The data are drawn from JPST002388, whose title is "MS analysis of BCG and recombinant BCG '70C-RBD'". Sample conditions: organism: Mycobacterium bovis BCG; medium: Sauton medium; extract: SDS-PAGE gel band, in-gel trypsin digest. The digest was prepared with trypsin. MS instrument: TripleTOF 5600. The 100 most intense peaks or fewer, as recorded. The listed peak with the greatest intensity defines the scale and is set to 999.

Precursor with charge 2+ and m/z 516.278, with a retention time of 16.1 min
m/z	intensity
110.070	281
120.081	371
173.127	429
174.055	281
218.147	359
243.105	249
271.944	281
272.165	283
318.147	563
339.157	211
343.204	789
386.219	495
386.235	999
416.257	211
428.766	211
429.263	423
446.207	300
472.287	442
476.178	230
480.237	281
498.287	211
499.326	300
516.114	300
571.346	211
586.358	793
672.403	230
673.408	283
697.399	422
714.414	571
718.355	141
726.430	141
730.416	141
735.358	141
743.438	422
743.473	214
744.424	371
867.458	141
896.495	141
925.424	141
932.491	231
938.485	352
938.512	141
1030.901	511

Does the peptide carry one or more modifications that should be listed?
Yes. To report: dioxidation on W2.

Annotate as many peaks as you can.
  218.147 y2+
  272.165 y3-NH3+
  318.147 b2+
  386.235 y4+
  446.207 b3+
  499.326 y5+
  586.358 y6+
  697.399 y7-NH3+
  714.414 y7+
  932.491 y8+

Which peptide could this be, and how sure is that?
VW(+31.99)QSLPAAK
Est. probability: 90%

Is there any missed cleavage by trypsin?
The peptide contains none.

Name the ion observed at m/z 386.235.
That's y4+ at m/z 386.235, in other words the last 4 residues (PAAK), charge 1+.

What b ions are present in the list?
b2 and b3.

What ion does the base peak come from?
Peak m/z 386.235 -> y4+: the last 4 residues (PAAK), charge 1+.